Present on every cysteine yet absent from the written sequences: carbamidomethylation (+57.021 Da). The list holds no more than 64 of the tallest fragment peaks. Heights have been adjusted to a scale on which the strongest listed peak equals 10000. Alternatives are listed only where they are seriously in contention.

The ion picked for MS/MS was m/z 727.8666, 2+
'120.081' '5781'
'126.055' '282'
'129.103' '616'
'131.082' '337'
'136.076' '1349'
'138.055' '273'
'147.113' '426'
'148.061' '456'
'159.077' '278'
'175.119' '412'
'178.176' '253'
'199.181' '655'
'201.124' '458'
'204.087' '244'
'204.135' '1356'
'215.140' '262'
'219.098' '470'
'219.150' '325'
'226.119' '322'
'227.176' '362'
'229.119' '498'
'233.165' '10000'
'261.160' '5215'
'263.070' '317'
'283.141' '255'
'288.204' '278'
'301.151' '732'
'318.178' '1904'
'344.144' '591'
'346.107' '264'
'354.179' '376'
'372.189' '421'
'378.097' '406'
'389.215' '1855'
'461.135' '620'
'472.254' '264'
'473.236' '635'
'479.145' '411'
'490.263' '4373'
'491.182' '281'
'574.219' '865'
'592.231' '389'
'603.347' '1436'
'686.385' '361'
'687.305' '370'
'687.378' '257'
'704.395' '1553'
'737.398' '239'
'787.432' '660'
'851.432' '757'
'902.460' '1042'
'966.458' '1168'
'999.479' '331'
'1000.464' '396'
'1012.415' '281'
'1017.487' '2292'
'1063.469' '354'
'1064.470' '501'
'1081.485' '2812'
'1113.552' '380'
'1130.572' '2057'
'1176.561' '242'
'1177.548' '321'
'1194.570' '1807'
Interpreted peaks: F immonium 120.081, y1-H2O 129.103, y1 147.113, internal-LL-CO 199.181, internal-LD-CO 201.124, y2 204.135, internal-TI 215.140, internal-LL 227.176, internal-LD 229.119, a2 233.165, b2 261.160, internal-DM(ox) 263.070, y3-NH3 301.151, y3 318.178, internal-LDD 344.144, y4-NH3 372.189, internal-DDM(ox) 378.097, y4 389.215, y5-H2O 472.254, y5-NH3 473.236, internal-DDM(ox)T 479.145, y5 490.263, internal-LDDM(ox) 491.182, y6 603.347, y7-H2O 686.385, y7 704.395, y8-CH4SO 787.432, y8 851.432, y9-CH4SO 902.460, y9 966.458, y10-CH4SO 1017.487, y10-H2O 1063.469, y10 1081.485, y11-CH4SO 1130.572, y11-H2O 1176.561, y11-NH3 1177.548, y11 1194.570
Sequence: FLLDDM(ox)TITANGK
Match confidence: 99%
Modifications: oxidation on M6; Chemical formula: C63H103N15O22S; Monoisotopic mass: 1453.7123 Da; Precursor error: +4.4 ppm; Intensity explained: 84%; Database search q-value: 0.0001; Stretches of unproven order: F1-L2

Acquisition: Digestion of the proteins employed trypsin. Instrument = Orbitrap Fusion Lumos; fragmentation = HCD.